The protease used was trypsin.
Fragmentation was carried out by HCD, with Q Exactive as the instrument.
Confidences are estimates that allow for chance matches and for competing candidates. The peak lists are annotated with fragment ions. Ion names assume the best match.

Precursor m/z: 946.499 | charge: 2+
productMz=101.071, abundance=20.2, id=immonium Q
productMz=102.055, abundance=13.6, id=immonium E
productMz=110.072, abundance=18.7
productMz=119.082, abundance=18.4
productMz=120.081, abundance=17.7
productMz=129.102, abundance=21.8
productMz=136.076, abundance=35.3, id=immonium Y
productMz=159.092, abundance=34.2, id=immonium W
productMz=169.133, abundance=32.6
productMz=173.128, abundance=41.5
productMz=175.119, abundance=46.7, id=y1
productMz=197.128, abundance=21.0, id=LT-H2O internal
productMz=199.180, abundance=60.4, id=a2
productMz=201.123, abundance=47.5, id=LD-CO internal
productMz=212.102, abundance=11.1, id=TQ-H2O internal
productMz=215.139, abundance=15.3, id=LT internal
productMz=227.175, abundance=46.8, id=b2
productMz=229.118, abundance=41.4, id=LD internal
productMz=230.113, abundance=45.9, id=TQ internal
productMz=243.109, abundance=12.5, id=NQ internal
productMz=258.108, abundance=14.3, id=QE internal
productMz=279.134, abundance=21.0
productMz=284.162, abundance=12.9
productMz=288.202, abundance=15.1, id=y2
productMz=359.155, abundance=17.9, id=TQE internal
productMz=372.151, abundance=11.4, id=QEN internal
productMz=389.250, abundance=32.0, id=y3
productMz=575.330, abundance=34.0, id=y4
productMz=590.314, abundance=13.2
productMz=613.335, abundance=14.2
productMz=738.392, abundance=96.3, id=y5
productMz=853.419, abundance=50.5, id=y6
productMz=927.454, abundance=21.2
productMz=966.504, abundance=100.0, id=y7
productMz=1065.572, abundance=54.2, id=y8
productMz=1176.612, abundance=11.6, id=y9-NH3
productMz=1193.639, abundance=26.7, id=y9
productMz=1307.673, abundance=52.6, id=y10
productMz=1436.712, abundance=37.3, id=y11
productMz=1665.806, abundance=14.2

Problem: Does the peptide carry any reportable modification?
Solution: No, none to report.

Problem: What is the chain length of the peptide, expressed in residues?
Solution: Length: 15 residues.

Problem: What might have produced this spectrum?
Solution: LLTQENQVLDYWTLR, probability 99%

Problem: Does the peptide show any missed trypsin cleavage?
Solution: No site was missed.